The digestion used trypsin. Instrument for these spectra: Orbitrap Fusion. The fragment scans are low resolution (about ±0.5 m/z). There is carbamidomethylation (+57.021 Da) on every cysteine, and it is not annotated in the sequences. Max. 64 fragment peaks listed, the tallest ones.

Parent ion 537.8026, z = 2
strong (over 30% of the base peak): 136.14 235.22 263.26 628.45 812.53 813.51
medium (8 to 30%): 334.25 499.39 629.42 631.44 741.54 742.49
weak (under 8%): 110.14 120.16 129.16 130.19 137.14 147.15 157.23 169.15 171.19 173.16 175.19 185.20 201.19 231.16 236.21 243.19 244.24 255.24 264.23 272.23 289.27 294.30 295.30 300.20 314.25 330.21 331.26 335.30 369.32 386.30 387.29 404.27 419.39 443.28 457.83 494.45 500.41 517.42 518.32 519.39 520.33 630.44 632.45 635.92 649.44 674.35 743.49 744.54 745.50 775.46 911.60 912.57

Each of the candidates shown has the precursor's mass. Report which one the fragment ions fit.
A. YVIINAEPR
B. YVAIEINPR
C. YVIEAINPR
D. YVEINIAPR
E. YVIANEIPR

Answer: B
Matched b and y ions stand at 7 for A, 11 for B, 7 for C, 5 for D and 7 for E.

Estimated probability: 0.99
Labelled peaks: 157.23 y1-H2O+, 175.19 y1+, 235.22 a2+, 255.24 y2-NH3+, 263.26 b2+, 272.23 y2+, 334.25 b3+, 369.32 y3-NH3+, 386.30 y3+, 419.39 a4+, 499.39 y4+, 500.41 y4+ M+1, 628.45 y5+, 629.42 y5+ M+1, 741.54 y6+, 742.49 y6+ M+1, 812.53 y7+, 813.51 y7+ M+1, 911.60 y8+, 912.57 y8+ M+1